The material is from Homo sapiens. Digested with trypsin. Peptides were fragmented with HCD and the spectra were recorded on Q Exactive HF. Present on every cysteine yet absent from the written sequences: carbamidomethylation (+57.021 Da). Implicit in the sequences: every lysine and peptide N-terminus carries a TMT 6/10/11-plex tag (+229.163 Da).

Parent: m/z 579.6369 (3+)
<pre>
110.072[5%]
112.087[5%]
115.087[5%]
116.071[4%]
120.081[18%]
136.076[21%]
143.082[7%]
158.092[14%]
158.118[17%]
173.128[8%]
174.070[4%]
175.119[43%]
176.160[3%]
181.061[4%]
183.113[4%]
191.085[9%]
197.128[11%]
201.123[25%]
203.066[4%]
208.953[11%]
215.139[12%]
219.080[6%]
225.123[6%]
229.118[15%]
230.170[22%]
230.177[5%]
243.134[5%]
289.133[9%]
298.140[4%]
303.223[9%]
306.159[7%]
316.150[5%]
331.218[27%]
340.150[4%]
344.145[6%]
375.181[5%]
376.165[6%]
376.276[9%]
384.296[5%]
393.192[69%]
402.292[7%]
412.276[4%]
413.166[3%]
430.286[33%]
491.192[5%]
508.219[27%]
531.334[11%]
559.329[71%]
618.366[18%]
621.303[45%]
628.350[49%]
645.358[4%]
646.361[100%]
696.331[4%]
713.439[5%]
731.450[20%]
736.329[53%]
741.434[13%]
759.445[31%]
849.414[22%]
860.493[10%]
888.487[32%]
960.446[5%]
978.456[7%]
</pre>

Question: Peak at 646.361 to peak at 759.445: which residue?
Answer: The gap comes to 113.084. The residue that fits is leucine or isoleucine (L/I), residue mass 113.084.

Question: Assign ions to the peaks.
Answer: 175.12 [y1 +R] | 306.16 [y2 +M] | 393.19 [y3 +S] | 508.22 [y4 +D] | 621.30 [y5 +L] | 736.33 [y6 +D] | 849.41 [y7 +I] | 978.46 [y8 +E] | 331.22 [b1 +T] | 430.29 [b2 +V] | 559.33 [b3 +Q(deam)] | 646.36 [b4 +S] | 759.45 [b5 +L] | 888.49 [b6 +E] | 158.09 [y1-NH3] | 289.13 [y2-NH3] | 375.18 [y3-H2O] | 376.17 [y3-NH3] | 491.19 [y4-NH3] | 960.45 [y8-H2O] | 412.28 [b2-H2O] | 628.35 [b4-H2O] | 741.43 [b5-H2O] | 303.22 [a1] | 402.29 [a2] | 531.33 [a3] | 618.37 [a4] | 731.45 [a5] | 860.49 [a6] | 173.13 [internal-SL-CO] | 183.11 [internal-SL-H2O] | 191.09 [internal-SM-CO] | 201.12 [internal-SL] | 203.07 [internal-DS] | 215.14 [internal-LE-CO] | 219.08 [internal-SM] | 225.12 [internal-LE-H2O] | 229.12 [internal-VQ(deam)] | 243.13 [internal-LE] | 298.14 [internal-VQ(deam)S-H2O] | 316.15 [internal-VQ(deam)S] | 344.15 [internal-DLD] | 112.09 [R-NH3 immonium] | 230.17 [cleaved tag]

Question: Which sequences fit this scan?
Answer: TVQ(deam)SLEIDLDSMR 99%

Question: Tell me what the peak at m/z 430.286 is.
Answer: The ion at m/z 430.286 is b2, corresponding to the first 2 residues (TV), charge 1+.

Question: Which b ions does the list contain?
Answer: b1, b2, b3, b4, b5 and b6.